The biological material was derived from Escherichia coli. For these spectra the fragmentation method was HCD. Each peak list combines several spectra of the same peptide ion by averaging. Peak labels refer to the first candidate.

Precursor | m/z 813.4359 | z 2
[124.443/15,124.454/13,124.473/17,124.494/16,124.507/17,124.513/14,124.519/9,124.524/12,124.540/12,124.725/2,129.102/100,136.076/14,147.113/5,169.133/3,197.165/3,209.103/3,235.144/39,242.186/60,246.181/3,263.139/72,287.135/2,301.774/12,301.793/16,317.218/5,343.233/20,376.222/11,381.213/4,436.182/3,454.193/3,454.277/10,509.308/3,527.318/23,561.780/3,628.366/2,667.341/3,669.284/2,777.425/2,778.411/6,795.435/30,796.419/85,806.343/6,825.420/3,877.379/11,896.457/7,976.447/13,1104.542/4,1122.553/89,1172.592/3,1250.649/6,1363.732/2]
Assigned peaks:
| m/z | ion |
|---|---|
| 147.113 | y1 |
| 246.181 | y2 |
| 317.218 | y3 |
| 454.277 | y4 |
| 825.420 | y8 |
| 896.457 | y9 |
| 1122.553 | y11 |
| 561.780 | y11^2 |
| 1250.649 | y12 |
| 1363.732 | y13 |
| 263.139 | b2 |
| 376.222 | b3 |
| 1172.592 | b11 |
| 129.102 | y1-H2O |
| 1104.542 | y11-H2O |
| 235.144 | a2 |
| 136.076 | Y immonium |
First choice: YVLKPEAGNAEHAVK
Assignment confidence: 99%
Modified residues: none
Elemental formula: C73H116N20O22
Bond coverage: 9 of 14
Source protein: Phosphoglucomutase (pgm, P36938)
Protein positions: 27-41
Order taken from the database: Y1-V2, P5-E6, G8-E11